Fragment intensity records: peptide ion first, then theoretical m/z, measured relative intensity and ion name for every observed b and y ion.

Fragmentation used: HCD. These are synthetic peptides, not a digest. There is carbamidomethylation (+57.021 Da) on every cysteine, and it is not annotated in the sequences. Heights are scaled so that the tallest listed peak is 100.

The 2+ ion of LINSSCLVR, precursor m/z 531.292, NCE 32
175.119 8 y1
227.175 15 b2
274.187 2 y2
341.218 2 b3
387.271 1 y3
547.302 5 y4
634.334 11 y5
721.366 19 y6
835.409 100 y7
948.493 7 y8

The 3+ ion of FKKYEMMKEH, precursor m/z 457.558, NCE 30
156.077 72 y1
272.631 9 y4^2
276.171 18 b2
285.119 23 y2
338.151 13 y5^2
348.689 4 b5^2
402.673 3 y6^2
404.266 2 b3
413.214 35 y3
414.210 12 b6^2
484.204 12 y7^2
543.777 5 b8^2
544.255 49 y4
548.252 100 y8^2
608.299 8 b9^2
612.299 53 y9^2
675.295 28 y5
696.372 9 b5
804.338 16 y6
827.412 5 b6
958.453 7 b7
967.401 26 y7

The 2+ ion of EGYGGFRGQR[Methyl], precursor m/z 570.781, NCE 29
187.071 6 b2
189.135 27 y1
317.193 1 y2
350.135 1 b3
367.706 1 y6^2
374.215 14 y3
396.217 5 y7^2
477.749 6 y8^2
506.260 100 y9^2
767.347 5 b7
952.427 18 b9

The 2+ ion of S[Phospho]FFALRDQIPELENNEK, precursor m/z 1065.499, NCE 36
147.113 25 y1
276.155 22 y2
390.198 48 y3
504.241 66 y4
633.284 30 y5
746.368 18 y6
972.463 100 y8
1158.534 30 b9

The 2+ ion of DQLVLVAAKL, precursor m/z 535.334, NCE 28
132.102 6 y1
244.093 100 b2
260.197 17 y2
331.234 10 y3
357.177 51 b3
402.271 20 y4
456.245 16 b4
469.787 1 b9^2
501.340 19 y5
569.329 6 b5
614.424 49 y6
668.398 3 b6
713.492 39 y7
739.435 2 b7
810.472 2 b8
826.576 40 y8

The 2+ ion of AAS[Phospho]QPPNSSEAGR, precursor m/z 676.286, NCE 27
143.081 8 b2
232.140 2 y2
303.178 3 y3
310.080 2 b3
409.194 1 y8^2
432.220 2 y4
438.138 5 b4
457.720 84 y9^2
519.252 3 y5
521.749 1 y10^2
605.248 1 y11^2
606.284 4 y6
720.327 1 y7
817.380 17 y8
914.433 100 y9
1042.491 2 y10

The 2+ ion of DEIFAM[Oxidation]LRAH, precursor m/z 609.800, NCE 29
156.077 18 y1
227.114 7 y2
245.077 100 b2
322.171 2 y5^2
357.689 6 y6^2
358.161 36 b3
383.215 10 y3
431.224 33 y7^2
487.766 26 y8^2
496.299 13 y4
505.229 5 b4
552.287 4 y9^2
576.266 3 b5
643.334 15 y5
714.372 34 y6
861.440 40 y7
974.524 6 y8
992.487 2 b8
1063.524 4 b9

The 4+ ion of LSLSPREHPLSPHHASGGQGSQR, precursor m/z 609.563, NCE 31
175.119 3 y1
201.123 15 b2
460.751 4 b8^2
492.734 27 y10^2
505.919 20 y15^3
509.277 4 b9^2
530.283 9 b14^3
553.962 11 b15^3
561.263 9 y11^2
653.306 19 y13^2
679.004 16 y19^3
689.333 12 y7
708.014 29 y20^3
709.848 3 y14^2
726.391 29 b13^2
745.709 69 y21^3
758.374 21 y15^2
774.720 100 y22^3
776.365 36 y8
847.402 32 y9
920.495 30 b8
984.461 10 y10